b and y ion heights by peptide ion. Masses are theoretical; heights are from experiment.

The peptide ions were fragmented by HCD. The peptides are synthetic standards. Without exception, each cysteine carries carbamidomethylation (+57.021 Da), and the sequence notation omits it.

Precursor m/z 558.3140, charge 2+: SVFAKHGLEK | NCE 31
mz 465.26 intensity 1.00 y8++
mz 929.52 intensity 0.75 y8
mz 583.32 intensity 0.38 y5
mz 187.11 intensity 0.37 b2
mz 782.45 intensity 0.35 y7
mz 711.41 intensity 0.26 y6
mz 147.11 intensity 0.24 y1
mz 334.18 intensity 0.19 b3
mz 446.26 intensity 0.18 y4
mz 840.47 intensity 0.12 b8
mz 969.52 intensity 0.12 b9
mz 276.16 intensity 0.11 y2
mz 514.80 intensity 0.11 y9++
mz 405.21 intensity 0.08 b4
mz 389.24 intensity 0.03 y3
mz 391.73 intensity 0.03 y7++
mz 727.39 intensity 0.02 b7

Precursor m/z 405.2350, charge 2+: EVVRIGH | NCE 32
mz 581.35 intensity 1.00 y5
mz 156.08 intensity 0.91 y1
mz 213.10 intensity 0.32 y2
mz 654.39 intensity 0.32 b6
mz 482.28 intensity 0.29 y4
mz 484.29 intensity 0.19 b4
mz 680.42 intensity 0.18 y6
mz 326.18 intensity 0.13 y3
mz 340.71 intensity 0.13 y6++
mz 229.12 intensity 0.11 b2
mz 291.18 intensity 0.09 y5++
mz 241.65 intensity 0.03 y4++
mz 597.37 intensity 0.03 b5

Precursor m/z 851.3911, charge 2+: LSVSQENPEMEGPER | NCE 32
mz 944.41 intensity 1.00 y8
mz 1058.46 intensity 0.46 y9
mz 458.24 intensity 0.41 y4
mz 1187.50 intensity 0.38 y10
mz 1402.59 intensity 0.29 y12
mz 718.32 intensity 0.19 y6
mz 587.28 intensity 0.17 y5
mz 201.12 intensity 0.16 b2
mz 175.12 intensity 0.11 y1
mz 1315.56 intensity 0.11 y11
mz 847.36 intensity 0.08 y7
mz 401.21 intensity 0.06 y3
mz 472.71 intensity 0.05 y8++
mz 387.22 intensity 0.04 b4
mz 758.37 intensity 0.04 b7
mz 1501.66 intensity 0.04 y13
mz 515.28 intensity 0.03 b5
mz 644.33 intensity 0.03 b6
mz 300.19 intensity 0.02 b3
mz 701.80 intensity 0.02 y12++